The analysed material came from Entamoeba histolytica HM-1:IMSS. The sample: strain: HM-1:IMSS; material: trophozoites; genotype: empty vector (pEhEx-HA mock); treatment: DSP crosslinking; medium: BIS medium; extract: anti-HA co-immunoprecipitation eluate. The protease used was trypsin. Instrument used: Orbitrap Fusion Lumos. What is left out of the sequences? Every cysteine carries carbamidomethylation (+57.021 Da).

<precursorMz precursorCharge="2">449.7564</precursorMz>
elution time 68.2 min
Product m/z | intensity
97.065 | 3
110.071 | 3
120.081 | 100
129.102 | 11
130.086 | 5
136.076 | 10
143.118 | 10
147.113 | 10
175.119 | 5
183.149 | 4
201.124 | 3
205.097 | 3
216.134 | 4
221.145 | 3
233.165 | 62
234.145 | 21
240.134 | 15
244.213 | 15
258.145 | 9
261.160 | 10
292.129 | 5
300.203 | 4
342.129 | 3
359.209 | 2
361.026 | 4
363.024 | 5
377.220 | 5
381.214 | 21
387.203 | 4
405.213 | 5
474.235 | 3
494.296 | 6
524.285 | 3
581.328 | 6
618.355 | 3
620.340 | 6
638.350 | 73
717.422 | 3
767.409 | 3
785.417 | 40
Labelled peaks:
120.081,immonium F
129.102,y1-H2O
130.086,y1-NH3
147.113,y1
201.124,internal-SL
205.097,internal-FG
216.134,y2-H2O
233.165,a2
234.145,y2
240.134,internal-GSL-H2O
258.145,internal-GSL
261.160,b2
292.129,internal-FGS
377.220,a4
381.214,y3
387.203,b4-H2O
405.213,b4
494.296,y4
581.328,y5
620.340,y6-H2O
638.350,y6
767.409,y7-H2O
785.417,y7
Best hit: LFGSLFSK (confidence 99%)
Modified residues: none
Elemental formula: C44H67N9O11
Theoretical neutral mass: 897.4960 Da
Precursor mass error: +2.5 ppm
Matched intensity: 84%
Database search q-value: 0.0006
Protein: Uncharacterized protein (EHI_096670, C4LWH9)
Residues: 382-389
Stretches of unproven order: none